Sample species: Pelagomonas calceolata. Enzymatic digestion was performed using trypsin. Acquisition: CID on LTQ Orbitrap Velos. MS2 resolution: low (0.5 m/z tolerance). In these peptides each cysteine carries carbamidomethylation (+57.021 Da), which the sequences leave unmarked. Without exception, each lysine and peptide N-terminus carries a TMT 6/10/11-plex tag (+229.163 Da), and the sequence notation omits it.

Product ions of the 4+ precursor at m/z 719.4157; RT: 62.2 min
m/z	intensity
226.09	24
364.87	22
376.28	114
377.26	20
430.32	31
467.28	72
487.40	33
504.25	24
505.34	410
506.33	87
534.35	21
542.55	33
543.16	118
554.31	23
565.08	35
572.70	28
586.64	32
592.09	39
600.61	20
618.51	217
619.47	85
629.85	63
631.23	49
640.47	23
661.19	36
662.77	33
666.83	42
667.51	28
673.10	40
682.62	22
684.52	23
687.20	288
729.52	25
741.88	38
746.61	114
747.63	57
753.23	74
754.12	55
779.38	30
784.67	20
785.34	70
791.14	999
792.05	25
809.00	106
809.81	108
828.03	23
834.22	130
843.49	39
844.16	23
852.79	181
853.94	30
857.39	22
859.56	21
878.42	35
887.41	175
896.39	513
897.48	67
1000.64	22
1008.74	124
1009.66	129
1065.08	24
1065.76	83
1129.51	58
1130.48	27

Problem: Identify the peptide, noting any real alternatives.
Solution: VVTLEKEDPFSSPQLQLEK
Confidence: 99%
Close rivals: none found

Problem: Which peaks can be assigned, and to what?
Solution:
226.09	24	unassigned
364.87	22	unassigned
376.28	114	y1
377.26	20	y1 isotope
430.32	31	unassigned
467.28	72	unassigned
487.40	33	y2-H2O
504.25	24	unassigned
505.34	410	y2
506.33	87	y2 isotope
534.35	21	unassigned
542.55	33	unassigned
543.16	118	y7^2
554.31	23	unassigned
565.08	35	unassigned
572.70	28	unassigned
586.64	32	unassigned
592.09	39	unassigned
600.61	20	unassigned
618.51	217	y3
619.47	85	y3 isotope
629.85	63	unassigned
631.23	49	unassigned
640.47	23	unassigned
661.19	36	unassigned
662.77	33	unassigned
666.83	42	unassigned
667.51	28	unassigned
673.10	40	unassigned
682.62	22	unassigned
684.52	23	unassigned
687.20	288	b8^2
729.52	25	y4-NH3
741.88	38	unassigned
746.61	114	y4
747.63	57	y4 isotope
753.23	74	unassigned
754.12	55	unassigned
779.38	30	unassigned
784.67	20	unassigned
785.34	70	unassigned
791.14	999	unassigned
792.05	25	unassigned
809.00	106	b10^2
809.81	108	y12^2
828.03	23	unassigned
834.22	130	unassigned
843.49	39	unassigned
844.16	23	unassigned
852.79	181	b11^2
853.94	30	unassigned
857.39	22	unassigned
859.56	21	y5
878.42	35	unassigned
887.41	175	b12-H2O^2 or b12-NH3^2
896.39	513	b12^2
897.48	67	unassigned
1000.64	22	unassigned
1008.74	124	b14^2
1009.66	129	unassigned
1065.08	24	unassigned
1065.76	83	unassigned
1129.51	58	unassigned
1130.48	27	unassigned

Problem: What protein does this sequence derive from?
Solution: Uncharacterized protein (PCAL00307_LOCUS562, A0A7S3ZJF0), residues 95 to 113.

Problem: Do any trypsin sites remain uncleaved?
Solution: The sequence shows 1: after K6.

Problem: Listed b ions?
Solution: b8, b10, b11, b12 and b14.